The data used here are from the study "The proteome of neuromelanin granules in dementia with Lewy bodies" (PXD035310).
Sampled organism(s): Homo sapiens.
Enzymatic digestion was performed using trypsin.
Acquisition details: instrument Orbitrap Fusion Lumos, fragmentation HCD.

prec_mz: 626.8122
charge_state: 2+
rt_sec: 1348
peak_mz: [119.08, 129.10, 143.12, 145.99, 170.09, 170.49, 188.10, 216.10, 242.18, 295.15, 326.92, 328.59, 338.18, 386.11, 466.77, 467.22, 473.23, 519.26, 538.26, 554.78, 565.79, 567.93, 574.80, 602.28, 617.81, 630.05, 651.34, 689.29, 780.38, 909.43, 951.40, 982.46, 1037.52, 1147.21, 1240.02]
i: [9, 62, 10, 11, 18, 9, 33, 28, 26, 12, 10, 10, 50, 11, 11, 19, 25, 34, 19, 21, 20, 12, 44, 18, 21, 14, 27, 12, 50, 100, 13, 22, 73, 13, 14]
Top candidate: [Carbamidomethyl]-SAKEEIAEYR
Estimated probability: 85%
Modified residues: carbamidomethylation on the N-terminus | Calculated mass: 1251.6095 Da | Precursor error: +0.3 ppm | Matched intensity: 56% | Protein match: Neurofilament medium polypeptide (NEFM, P07197) | Residues: 312-321 | Neutral mass: 1251.610 Da | Order not fixed by the main ion series: Y9-R10
Peak labels: y2 at 338.18, y3 at 467.22, y4 at 538.26, y5 at 651.34, y6 at 780.38, y7 at 909.43, y8 at 1037.52, y8++ at 519.26, y9++ at 554.78, b2 at 216.10, b4 at 473.23, b5 at 602.28, a2 at 188.10